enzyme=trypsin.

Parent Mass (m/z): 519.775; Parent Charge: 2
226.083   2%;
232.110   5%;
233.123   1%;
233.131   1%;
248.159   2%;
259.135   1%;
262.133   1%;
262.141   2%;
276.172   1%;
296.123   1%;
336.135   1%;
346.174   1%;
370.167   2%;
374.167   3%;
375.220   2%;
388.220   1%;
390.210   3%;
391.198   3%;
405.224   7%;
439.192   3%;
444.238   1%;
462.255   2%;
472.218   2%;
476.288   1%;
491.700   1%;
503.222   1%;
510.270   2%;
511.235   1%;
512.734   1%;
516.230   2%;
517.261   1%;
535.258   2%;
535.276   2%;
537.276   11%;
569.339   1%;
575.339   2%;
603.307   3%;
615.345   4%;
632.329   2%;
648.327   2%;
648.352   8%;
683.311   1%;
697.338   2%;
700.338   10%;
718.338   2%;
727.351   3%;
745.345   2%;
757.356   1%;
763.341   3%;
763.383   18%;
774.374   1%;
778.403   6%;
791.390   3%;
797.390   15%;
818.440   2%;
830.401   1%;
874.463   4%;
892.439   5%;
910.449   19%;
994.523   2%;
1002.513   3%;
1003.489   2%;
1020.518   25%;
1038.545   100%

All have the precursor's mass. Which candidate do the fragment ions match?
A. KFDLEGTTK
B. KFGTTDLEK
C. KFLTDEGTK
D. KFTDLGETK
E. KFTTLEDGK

A, sequence KFDLEGTTK. Ion matches (b and y): 9 for A, 5 for B, 6 for C, 6 for D and 4 for E.

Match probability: 99%
Matched peaks: 1038.545 prec, 910.449 y8, 763.383 y7, 648.352 y6, 892.439 b8, 791.390 b7, 391.198 b3, 374.167 b3-NH3, 535.276 y5, 248.159 y2, 774.374 b7-NH3, 517.261 y5-H2O, 276.172 b2, 388.220 y4-H2O